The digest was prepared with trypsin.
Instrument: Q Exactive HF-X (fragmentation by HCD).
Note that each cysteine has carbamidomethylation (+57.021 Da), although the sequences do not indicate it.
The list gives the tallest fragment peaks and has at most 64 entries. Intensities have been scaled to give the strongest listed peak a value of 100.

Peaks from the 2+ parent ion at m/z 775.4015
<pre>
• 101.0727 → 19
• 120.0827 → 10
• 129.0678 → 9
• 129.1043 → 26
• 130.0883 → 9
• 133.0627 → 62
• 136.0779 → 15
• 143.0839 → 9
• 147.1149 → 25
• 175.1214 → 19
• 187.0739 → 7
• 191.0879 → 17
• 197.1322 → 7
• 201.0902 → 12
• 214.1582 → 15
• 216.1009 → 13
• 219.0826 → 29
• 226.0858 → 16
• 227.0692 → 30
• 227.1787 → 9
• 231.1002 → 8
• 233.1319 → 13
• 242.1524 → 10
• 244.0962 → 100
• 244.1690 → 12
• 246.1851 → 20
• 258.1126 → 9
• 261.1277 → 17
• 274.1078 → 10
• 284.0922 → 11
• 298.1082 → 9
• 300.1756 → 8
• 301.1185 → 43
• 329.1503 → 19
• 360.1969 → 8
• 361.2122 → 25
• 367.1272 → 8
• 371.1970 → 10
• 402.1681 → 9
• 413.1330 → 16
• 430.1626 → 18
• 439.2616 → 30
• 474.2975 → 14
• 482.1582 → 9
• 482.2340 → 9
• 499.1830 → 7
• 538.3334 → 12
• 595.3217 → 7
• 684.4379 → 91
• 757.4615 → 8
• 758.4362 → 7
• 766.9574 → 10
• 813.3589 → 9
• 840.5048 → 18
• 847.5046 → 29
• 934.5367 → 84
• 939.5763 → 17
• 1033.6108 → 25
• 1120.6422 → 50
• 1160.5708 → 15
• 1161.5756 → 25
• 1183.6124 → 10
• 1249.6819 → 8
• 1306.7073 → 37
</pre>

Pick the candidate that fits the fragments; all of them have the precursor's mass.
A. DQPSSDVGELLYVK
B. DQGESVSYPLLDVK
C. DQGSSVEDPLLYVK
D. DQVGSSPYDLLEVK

The answer is B. Ion matches (b and y): 4 for A, 14 for B, 7 for C and 4 for D.

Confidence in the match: high
Marked peaks: 101.0727 Q immonium, 129.1043 y1-H2O, 130.0883 y1-NH3, 136.0779 Y immonium, 147.1149 y1, 187.0739 internal GE, 216.1009 a2, 226.0858 b2-H2O, 227.0692 b2-NH3, 227.1787 internal LL, 233.1319 internal YP-CO, 244.0962 b2, 246.1851 y2, 261.1277 internal YP, 274.1078 internal GES, 284.0922 b3-NH3, 301.1185 b3, 361.2122 y3, 402.1681 a4, 413.1330 b4-NH3, 430.1626 b4, 439.2616 internal PLLD, 474.2975 y4, 499.1830 b5-H2O, 538.3334 internal PLLDV, 684.4379 y6, 847.5046 y7, 934.5367 y8, 1033.6108 y9, 1120.6422 y10, 1249.6819 y11, 1306.7073 y12